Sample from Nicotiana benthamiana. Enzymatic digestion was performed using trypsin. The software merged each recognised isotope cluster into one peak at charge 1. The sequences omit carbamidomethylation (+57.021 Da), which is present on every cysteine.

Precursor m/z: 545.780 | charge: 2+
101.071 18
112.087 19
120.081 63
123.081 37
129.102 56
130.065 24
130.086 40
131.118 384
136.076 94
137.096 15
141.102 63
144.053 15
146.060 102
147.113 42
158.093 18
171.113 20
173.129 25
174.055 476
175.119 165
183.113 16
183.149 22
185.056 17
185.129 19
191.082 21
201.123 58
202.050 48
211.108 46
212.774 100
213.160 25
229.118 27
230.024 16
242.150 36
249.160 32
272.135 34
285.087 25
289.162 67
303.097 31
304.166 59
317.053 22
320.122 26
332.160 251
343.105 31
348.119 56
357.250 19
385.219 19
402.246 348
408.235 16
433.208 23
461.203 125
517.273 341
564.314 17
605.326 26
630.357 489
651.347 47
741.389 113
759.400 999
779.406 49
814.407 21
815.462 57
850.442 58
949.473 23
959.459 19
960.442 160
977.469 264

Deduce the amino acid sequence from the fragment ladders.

Given a precursor m/z of 545.780 and a charge of 2+, the neutral mass equals 1089.545 Da.

y ladder (C-terminus first), start = water + proton (19.018):
y1 175.119: +156.101 = R
y2 289.162: +114.043 = N
y3 402.246: +113.084 = L/I
y4 517.273: +115.027 = D
y5 630.357: +113.084 = L/I
y6 759.400: +129.043 = E
y 977.469: +218.069 = a gap that fits A + M(+15.99), or M + S (order open)
MH+ exceeds the last y ion by 113.08, corresponding to L/I

b series, N-terminal residue first, counted from a proton (1.007):
b 332.160: +331.153 = an open gap
b 461.203: +129.043 = E

Sequence with mass gaps: L(218.069 Da)ELDLNR. L is written for L/I.

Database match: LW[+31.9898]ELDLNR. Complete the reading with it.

218.069: W[+31.9898], 218.069 by calculation
Total: 1089.545 Da calculated, 1089.545 Da from the precursor.

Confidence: 90%
Fragment ions: 175.12 = y1, 289.16 = y2, 402.25 = y3, 517.27 = y4, 630.36 = y5, 759.40 = y6, 977.47 = y7, 332.16 = b2, 461.20 = b3, 158.09 = y1-NH3, 272.14 = y2-NH3, 385.22 = y3-NH3, 741.39 = y6-H2O, 959.46 = y7-H2O, 960.44 = y7-NH3, 304.17 = a2, 433.21 = a3, 201.12 = internal-LD-CO, 229.12 = internal-LD, 320.12 = internal-W[+31.9898]E-CO, 348.12 = internal-W[+31.9898]E, 112.09 = R-NH3 immonium